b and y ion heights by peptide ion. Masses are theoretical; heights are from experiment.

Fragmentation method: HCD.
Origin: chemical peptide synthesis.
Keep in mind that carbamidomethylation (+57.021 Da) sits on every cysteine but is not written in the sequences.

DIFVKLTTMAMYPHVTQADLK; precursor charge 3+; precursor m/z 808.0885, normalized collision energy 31
147.113 260 y(1)
229.118 466 b(2)
260.197 667 y(2)
375.224 84 y(3)
376.187 794 b(3)
446.261 47 y(4)
456.251 172 y(8)++
475.255 197 b(4)
504.777 530 y(9)++
525.289 19 b(9)++
560.807 38 b(10)++
574.320 63 y(5)
586.309 84 y(10)++
603.350 20 b(5)
651.829 17 y(11)++
675.367 311 y(6)
687.348 63 y(12)++
716.434 156 b(6)
752.868 53 y(13)++
774.436 247 y(7)
803.392 66 y(14)++
817.482 69 b(7)
824.915 45 b(14)++
853.916 221 y(15)++
874.449 50 b(15)++
910.458 179 y(16)++
911.495 268 y(8)
918.529 52 b(8)
974.505 230 y(17)++
1008.547 999 y(9)
1024.039 67 y(18)++
1024.521 92 b(18)++
1049.570 70 b(9)
1082.034 87 b(19)++
1097.574 34 y(19)++
1120.607 120 b(10)
1138.576 14 b(20)++
1171.611 161 y(10)
1251.648 67 b(11)
1302.651 79 y(11)
1373.688 65 y(12)
1414.711 37 b(12)

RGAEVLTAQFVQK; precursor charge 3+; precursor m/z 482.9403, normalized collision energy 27
147.113 102 y(1)
275.171 89 y(2)
313.685 21 b(6)++
325.187 28 y(5)++
360.706 29 y(6)++
364.208 122 b(7)++
374.240 87 y(3)
399.727 23 b(8)++
411.229 64 y(7)++
414.210 311 b(4)
467.771 12 y(8)++
513.278 999 b(5)
521.308 206 y(4)
537.291 26 b(10)++
626.362 450 b(6)
645.856 87 y(12)++
649.367 247 y(5)
720.404 338 y(6)
727.410 105 b(7)
798.447 48 b(8)
821.452 548 y(7)
926.505 68 b(9)
934.536 30 y(8)
1073.574 27 b(10)

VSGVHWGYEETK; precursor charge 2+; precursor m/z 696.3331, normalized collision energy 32
147.113 399 y(1)
187.108 144 b(2)
244.129 269 b(3)
248.160 879 y(2)
343.198 77 b(4)
377.203 156 y(3)
443.714 13 b(8)++
480.257 481 b(5)
506.246 130 y(4)
508.235 31 b(9)++
525.238 924 y(8)++
572.757 17 b(10)++
574.772 71 y(9)++
603.283 294 y(10)++
623.280 13 b(11)++
646.799 697 y(11)++
666.336 252 b(6)
669.309 102 y(5)
723.357 105 b(7)
726.330 786 y(6)
886.421 135 b(8)
912.410 999 y(7)
1015.463 246 b(9)
1049.469 620 y(8)
1144.506 311 b(10)
1148.537 31 y(9)
1205.559 115 y(10)
1245.553 83 b(11)
1292.591 74 y(11)

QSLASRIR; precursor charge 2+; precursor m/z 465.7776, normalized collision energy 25
175.119 999 y(1)
216.098 274 b(2)
288.203 187 y(2)
301.690 99 y(5)++
329.182 185 b(3)
358.232 103 y(6)++
401.748 168 y(7)++
531.336 263 y(4)
602.373 347 y(5)
643.352 133 b(6)
715.457 198 y(6)
756.436 690 b(7)

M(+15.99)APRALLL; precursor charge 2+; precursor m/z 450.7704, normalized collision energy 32
132.102 358 y(1)
219.080 138 b(2)
236.620 30 b(4)++
245.186 154 y(2)
272.139 167 b(5)++
328.681 46 b(6)++
385.223 7 b(7)++
472.234 30 b(4)
543.271 262 b(5)
585.408 37 y(5)
656.355 769 b(6)
682.461 999 y(6)
753.498 121 y(7)
769.439 301 b(7)

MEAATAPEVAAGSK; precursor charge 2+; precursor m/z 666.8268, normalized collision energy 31
147.113 17 y(1)
234.145 12 y(2)
261.090 567 b(2)
291.166 61 y(3)
332.127 512 b(3)
362.203 111 y(4)
379.706 95 y(8)++
403.165 99 b(4)
415.224 20 y(9)++
433.241 131 y(5)
504.212 41 b(5)
532.309 90 y(6)
575.249 29 b(6)
661.352 28 y(7)
758.404 999 y(8)
829.441 375 y(9)
930.489 450 y(10)
1001.526 224 y(11)
1072.563 363 y(12)
1201.606 34 y(13)

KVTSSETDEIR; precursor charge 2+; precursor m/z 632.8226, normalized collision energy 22
175.119 2 y(1)
228.171 8 b(2)
288.203 13 y(2)
329.218 2 b(3)
416.250 1 b(4)
417.246 6 y(3)
503.282 1 b(5)
519.241 1 y(9)++
532.273 1 y(4)
568.775 2 y(10)++
633.320 999 y(5)
762.363 2 y(6)
848.400 3 b(8)
849.395 4 y(7)
936.427 4 y(8)
977.442 7 b(9)
1037.475 21 y(9)
1090.526 1 b(10)
1136.543 9 y(10)

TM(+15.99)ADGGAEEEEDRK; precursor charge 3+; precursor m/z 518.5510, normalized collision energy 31
147.113 56 y(1)
249.090 169 b(2)
303.214 96 y(2)
320.127 41 b(3)
338.667 35 y(5)++
403.188 32 y(6)++
418.241 57 y(3)
467.709 47 y(7)++
503.228 35 y(8)++
531.739 56 y(9)++
547.283 83 y(4)
549.197 32 b(6)
560.249 365 y(10)++
617.763 290 y(11)++
620.234 57 b(7)
653.281 999 y(12)++
676.326 191 y(5)
726.799 108 y(13)++
805.369 153 y(6)
934.411 94 y(7)
1005.448 39 y(8)

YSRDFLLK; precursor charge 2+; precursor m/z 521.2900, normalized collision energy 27
147.113 755 y(1)
251.103 17 b(2)
260.197 373 y(2)
335.153 19 b(5)++
373.281 30 y(3)
391.695 60 b(6)++
396.242 8 y(6)++
407.204 20 b(3)
439.758 32 y(7)++
448.237 12 b(7)++
520.349 209 y(4)
522.231 292 b(4)
635.376 24 y(5)
669.299 151 b(5)
782.383 975 b(6)
791.477 8 y(6)
878.509 27 y(7)
895.467 999 b(7)